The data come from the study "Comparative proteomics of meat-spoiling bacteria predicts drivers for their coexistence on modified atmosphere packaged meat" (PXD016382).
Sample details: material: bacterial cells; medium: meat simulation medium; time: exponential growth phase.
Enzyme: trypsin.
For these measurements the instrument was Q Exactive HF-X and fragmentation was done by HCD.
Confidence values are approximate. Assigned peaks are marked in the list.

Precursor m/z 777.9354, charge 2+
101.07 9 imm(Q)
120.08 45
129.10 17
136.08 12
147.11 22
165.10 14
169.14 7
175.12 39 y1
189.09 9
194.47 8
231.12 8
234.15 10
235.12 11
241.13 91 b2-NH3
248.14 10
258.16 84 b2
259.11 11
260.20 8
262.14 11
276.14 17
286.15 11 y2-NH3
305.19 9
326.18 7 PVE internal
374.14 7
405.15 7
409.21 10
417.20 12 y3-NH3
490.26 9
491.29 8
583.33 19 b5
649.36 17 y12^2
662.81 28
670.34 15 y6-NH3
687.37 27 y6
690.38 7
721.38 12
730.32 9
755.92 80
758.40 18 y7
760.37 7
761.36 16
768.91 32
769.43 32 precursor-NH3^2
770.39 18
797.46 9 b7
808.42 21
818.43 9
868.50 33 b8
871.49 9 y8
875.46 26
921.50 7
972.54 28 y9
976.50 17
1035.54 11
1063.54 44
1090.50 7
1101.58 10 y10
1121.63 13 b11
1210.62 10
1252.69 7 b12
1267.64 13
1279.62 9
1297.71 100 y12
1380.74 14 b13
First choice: TRPVETLAPGVMQR
Estimated confidence: 0.99
Mods: none
Bonds covered: 9 of 13
Residues whose order the peaks leave open: T1-R2, P3-V4, P9-V11
Probably co-isolated: TSTGFSTGGATVEDVK, 2+, precursor 778.88. Ions: 147.11: y1 | 189.09: b2 | 490.26: y4 | 690.38: y6 | 818.43: y8 | 875.46: y9 | 976.50: y10 | 1063.54: y11 | 1210.62: y12